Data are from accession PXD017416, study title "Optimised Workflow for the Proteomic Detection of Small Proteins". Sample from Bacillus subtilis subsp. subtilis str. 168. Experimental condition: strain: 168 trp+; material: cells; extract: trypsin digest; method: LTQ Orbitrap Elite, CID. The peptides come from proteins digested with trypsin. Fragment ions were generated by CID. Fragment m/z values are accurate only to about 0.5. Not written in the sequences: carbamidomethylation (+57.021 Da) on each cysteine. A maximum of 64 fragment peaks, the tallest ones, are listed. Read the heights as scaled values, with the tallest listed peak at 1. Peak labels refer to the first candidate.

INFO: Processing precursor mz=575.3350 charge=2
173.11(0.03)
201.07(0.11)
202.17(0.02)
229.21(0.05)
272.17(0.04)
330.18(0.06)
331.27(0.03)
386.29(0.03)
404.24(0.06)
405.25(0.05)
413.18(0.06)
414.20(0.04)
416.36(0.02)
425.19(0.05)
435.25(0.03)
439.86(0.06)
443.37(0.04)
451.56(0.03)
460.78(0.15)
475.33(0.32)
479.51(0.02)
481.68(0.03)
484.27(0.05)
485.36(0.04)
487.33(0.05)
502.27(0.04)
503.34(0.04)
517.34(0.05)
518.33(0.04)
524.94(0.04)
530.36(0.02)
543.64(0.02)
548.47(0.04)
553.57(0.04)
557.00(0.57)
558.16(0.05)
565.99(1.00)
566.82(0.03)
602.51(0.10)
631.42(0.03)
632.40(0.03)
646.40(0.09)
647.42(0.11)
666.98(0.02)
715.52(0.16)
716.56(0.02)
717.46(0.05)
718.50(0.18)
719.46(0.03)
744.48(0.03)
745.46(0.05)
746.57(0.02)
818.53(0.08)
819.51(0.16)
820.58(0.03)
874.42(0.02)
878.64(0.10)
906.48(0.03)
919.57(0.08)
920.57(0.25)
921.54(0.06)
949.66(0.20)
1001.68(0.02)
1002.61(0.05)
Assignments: y_3 416.36; y_4 487.33; y_5 602.51; y_6 715.52; y_7 878.64; y_8 949.66; y_8^2+ 475.33; b_2 201.07; b_3 272.17; b_4 435.25; b_5 548.47; b_5-H2O 530.36; a_2 173.11; a_8 819.51; prec-H2O^2+ 565.99
Likeliest peptide: TVAYIDAIKR [0.99]
Modifications: none | Chemical formula: C52H88N14O15 | Theoretical neutral mass: 1148.6554 Da | Bond coverage: 6 of 9 | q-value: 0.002 | From protein: NADPH-dependent reductase BacG (bacG, P39644) | Residues: 114-123 | Organism: Bacillus subtilis | Order not fixed by the main ion series: T1-V2, I8-R10